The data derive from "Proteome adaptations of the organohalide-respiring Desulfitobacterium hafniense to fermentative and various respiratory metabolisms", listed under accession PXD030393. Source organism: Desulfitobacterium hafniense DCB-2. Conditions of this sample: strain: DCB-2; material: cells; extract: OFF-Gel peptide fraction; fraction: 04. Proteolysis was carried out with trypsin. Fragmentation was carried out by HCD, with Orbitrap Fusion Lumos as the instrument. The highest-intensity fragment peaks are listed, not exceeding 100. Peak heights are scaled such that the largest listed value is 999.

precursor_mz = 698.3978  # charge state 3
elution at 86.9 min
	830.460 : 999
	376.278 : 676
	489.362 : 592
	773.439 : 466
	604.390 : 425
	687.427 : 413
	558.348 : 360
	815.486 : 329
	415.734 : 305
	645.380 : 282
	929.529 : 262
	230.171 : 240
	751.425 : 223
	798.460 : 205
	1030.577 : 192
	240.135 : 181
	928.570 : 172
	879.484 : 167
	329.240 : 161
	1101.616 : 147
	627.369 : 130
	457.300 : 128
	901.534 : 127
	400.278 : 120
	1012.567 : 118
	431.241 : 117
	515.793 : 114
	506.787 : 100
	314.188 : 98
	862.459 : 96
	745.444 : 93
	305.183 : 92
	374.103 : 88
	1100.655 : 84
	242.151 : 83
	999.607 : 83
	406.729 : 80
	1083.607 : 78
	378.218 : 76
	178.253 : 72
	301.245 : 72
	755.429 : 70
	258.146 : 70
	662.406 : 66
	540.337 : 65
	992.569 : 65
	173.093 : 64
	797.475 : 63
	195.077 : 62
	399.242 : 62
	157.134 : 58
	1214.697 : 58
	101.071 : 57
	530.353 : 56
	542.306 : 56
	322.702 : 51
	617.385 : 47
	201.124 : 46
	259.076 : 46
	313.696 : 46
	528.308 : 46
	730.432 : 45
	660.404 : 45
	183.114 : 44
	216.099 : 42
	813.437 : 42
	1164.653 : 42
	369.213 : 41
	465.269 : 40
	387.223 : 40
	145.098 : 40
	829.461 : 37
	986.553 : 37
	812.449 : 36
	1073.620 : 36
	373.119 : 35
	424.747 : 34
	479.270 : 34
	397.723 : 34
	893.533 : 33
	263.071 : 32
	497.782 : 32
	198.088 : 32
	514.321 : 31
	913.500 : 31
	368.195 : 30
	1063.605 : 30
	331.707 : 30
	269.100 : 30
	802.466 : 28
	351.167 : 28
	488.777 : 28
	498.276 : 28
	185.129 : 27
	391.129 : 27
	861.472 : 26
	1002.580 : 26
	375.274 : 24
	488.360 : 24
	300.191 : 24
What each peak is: Imm-Q (101.071), internal TA-CO (145.098), internal AL-CO (157.134), internal TA (173.093), internal VT-H2O (183.114), internal AL (185.129), internal SQ-H2O (198.088), internal VT (201.124), internal SQ (216.099), tag ion (230.171), internal GVT-H2O (240.135), internal LQ (242.151), internal GVT (258.146), internal M[Oxidation]D (263.071), a1 (301.245), b1 (329.240), y1 (376.278), internal QM[Oxidation]D (391.129), b2 (400.278), y5-H2O²⁺ (431.241), b3 (457.300), y2 (489.362), a4 (530.353), b4-H2O (540.337), b4 (558.348), y3 (604.390), a5 (617.385), b5-H2O (627.369), b5 (645.380), y4-CH4SO (687.427), a6 (745.444), y4 (751.425), b6-H2O (755.429), b6 (773.439), a7 (802.466), b7-H2O (812.449), b7-NH3 (813.437), y5-CH4SO (815.486), b7 (830.460), y5-H2O (861.472), y5-NH3 (862.459), y5 (879.484), a8 (901.534), y6-CH4SO (928.570), b8 (929.529), y6 (992.569), y7-CH4SO (999.607), a9 (1002.580), b9-H2O (1012.567), b9 (1030.577), y7 (1063.605), a10 (1073.620), b10-H2O (1083.607), y8-CH4SO (1100.655), b10 (1101.616), y8 (1164.653), b11 (1214.697)
Plausible peptides:
- [TMT6plex]-VAGTSQGVTALQM[Oxidation]DIK[TMT6plex] (prob. 99%)
Modified residues: a TMT 6/10/11-plex tag on the N-terminus, oxidation on M13 and a TMT 6/10/11-plex tag on K16
Calculated monoisotopic mass: 2092.1604 Da
Matched intensity: 78%
Bond coverage: 15 of 15